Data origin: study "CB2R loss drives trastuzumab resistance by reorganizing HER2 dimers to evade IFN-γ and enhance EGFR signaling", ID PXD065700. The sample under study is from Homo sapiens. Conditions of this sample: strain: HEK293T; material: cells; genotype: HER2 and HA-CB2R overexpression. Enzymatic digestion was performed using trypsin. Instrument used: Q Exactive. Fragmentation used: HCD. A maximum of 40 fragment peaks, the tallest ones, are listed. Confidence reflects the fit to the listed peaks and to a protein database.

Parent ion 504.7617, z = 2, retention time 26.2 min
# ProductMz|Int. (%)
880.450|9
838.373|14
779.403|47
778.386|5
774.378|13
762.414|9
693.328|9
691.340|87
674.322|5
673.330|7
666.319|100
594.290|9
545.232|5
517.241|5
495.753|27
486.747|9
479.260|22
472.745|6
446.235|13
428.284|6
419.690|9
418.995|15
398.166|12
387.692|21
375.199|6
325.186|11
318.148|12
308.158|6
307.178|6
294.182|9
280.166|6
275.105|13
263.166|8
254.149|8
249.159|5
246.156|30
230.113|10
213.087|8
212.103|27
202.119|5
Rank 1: QTIYGAEAR
Chance of being right: 99%
PTMs: none
Calculated monoisotopic mass: 1007.5036 Da
Bond coverage: 6 of 8
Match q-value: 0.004
Source protein: Succinate dehydrogenase [ubiquinone] flavoprotein subunit, mitochondrial (SDHA, P31040)
Residues: 577-585
Stretches of unproven order: Y4-G5, A8-R9
Marked peaks:
ion	m/z
a2	202.119
b2-H2O	212.103
b2-NH3	213.087
b2	230.113
y2	246.156
b3-H2O	325.186
y3	375.199
y4	446.235
parent-H2O 2+	495.753
y6	666.319
y7	779.403
y8	880.450